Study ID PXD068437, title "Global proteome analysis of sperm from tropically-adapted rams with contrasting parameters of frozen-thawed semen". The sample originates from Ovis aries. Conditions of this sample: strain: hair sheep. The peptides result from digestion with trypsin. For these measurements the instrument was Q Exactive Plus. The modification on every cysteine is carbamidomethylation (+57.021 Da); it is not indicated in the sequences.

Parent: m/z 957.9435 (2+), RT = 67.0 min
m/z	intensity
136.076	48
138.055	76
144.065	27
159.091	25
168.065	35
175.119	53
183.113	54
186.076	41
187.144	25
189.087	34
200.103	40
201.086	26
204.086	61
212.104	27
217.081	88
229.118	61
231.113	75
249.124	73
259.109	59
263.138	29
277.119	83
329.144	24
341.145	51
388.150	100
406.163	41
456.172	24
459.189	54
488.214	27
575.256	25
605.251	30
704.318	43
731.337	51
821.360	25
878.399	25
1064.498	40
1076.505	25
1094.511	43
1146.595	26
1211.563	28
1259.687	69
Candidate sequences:
  EFEAQVFKDPNEFSEV (90%)
Modified residues: none
Formula: C87H123N19O30
Calculated monoisotopic mass: 1913.8683 Da
Precursor error: +2.2 ppm
Explained intensity: 46%
Backbone bonds with an ion: 6 of 15
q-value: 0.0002
Order not fixed by the main ion series: E1-F2, A4-Q5, K8-D9, P10-V16
What each peak is: 388.150 b(3)-H2O, 277.119 b(2), 249.124 a(2), 229.118 y(2)-H2O, 259.109 b(2)-H2O, 459.189 b(4)-H2O, 341.145 PNE internal, 1094.511 b(9), 704.318 b(6), 406.163 b(3), 1064.498 y(9), 605.251 b(5), 1211.563 y(10), 488.214 PNEF internal, 1076.505 b(9)-H2O, 821.360 y(7), 329.144 EAQ internal, 456.172 DPNE internal